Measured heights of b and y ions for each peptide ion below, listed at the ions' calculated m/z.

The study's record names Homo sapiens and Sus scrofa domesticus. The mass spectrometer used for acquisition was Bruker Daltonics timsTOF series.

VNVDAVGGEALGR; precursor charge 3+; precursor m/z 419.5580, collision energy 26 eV
232.140 13 y2
345.224 24 y3
416.262 63 y4
428.214 23 b4
499.251 53 b5
522.278 20 y11(2+)
545.304 20 y5
598.320 40 b6
602.326 24 y6
659.347 100 y7
712.362 9 b8
758.416 8 y8
829.453 15 y9
944.480 22 y10

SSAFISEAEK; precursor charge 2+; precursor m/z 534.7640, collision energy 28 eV
246.108 15 b3
347.193 42 y3
393.177 26 b4
476.235 44 y4
506.261 25 b5
563.267 100 y5
676.351 55 y6
823.420 42 y7
894.457 42 y8
981.489 20 y9

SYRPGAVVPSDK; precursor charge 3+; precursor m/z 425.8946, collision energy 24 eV
262.140 22 y2
316.661 18 b6(2+)
349.172 61 y3
407.204 38 b3
446.225 99 y4
513.291 24 y10(2+)
545.293 39 y5
561.278 18 b5
594.822 27 y11(2+)
632.315 39 b6
644.361 18 y6
715.398 19 y7
731.383 100 b7
830.452 17 b8

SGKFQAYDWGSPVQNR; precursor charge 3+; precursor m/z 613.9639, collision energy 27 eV
307.174 87 y5(2+)
350.690 84 y6(2+)
391.695 74 b7(2+)
417.220 47 y3
472.241 100 y8(2+)
516.289 40 y4
542.248 38 b9(2+)
548.283 47 b5
570.759 63 b10(2+)
613.342 73 y5
619.320 37 b6
700.374 50 y6
757.395 97 y7
782.383 53 b7
897.410 24 b8
943.474 55 y8
1083.489 9 b9
1140.511 54 b10

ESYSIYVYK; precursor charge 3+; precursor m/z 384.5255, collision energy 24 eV
217.082 42 b2
310.176 100 y2
380.145 30 b3
409.245 69 y3
467.177 67 b4
572.308 40 y4
580.261 52 b5

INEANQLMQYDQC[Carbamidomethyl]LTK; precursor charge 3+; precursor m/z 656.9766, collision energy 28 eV
361.245 69 y3
521.275 65 y4
528.245 100 y8(2+)
593.765 51 y9(2+)
649.334 53 y5
670.315 68 b6
764.361 44 y6
783.400 38 b7
927.424 48 y7
1055.483 26 y8

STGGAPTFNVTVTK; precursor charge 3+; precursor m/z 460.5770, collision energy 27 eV
248.160 67 y2
347.229 50 y3
374.167 70 b5
448.277 52 y4
503.782 71 y9(2+)
539.301 56 y10(2+)
547.345 43 y5
572.267 58 b7
661.388 74 y6
719.336 100 b8
808.456 71 y7
909.504 70 y8
1006.557 36 y9

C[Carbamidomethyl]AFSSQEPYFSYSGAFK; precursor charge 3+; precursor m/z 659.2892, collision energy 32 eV
466.175 100 b4
672.335 65 y6
681.266 12 b6
759.367 41 y7
810.309 13 b7
906.436 44 y8
1069.499 49 y9
1166.552 30 y10

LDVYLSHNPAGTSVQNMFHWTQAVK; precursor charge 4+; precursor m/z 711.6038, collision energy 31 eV
229.118 68 b2
246.181 46 y2
317.218 46 y3
328.187 64 b3
435.235 15 y7(2+)
445.277 27 y4
491.250 53 b4
508.769 74 y8(2+)
520.264 47 b9(2+)
546.325 43 y5
555.783 55 b10(2+)
584.293 44 b11(2+)
604.334 55 b5
631.311 100 y10(2+)
695.340 70 y11(2+)
732.404 51 y6
744.874 40 y12(2+)
788.390 100 y13(2+)
791.897 46 b15(2+)
828.425 30 b7
838.914 39 y14(2+)
867.425 68 y15(2+)
869.463 18 y7
942.468 81 b8
951.470 73 y17(2+)
987.973 47 b18(2+)
1008.491 39 y18(2+)
1016.531 35 y8
1056.502 39 b19(2+)
1077.021 56 y19(2+)
1110.558 44 b10
1120.537 49 y20(2+)
1147.572 23 y9
1149.542 35 b20(2+)
1261.615 42 y10
1389.673 15 y11

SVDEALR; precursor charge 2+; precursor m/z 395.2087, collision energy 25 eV
288.203 12 y2
302.135 13 b3
359.240 11 y3
431.177 6 b4
488.283 23 y4
603.310 100 y5
702.378 9 y6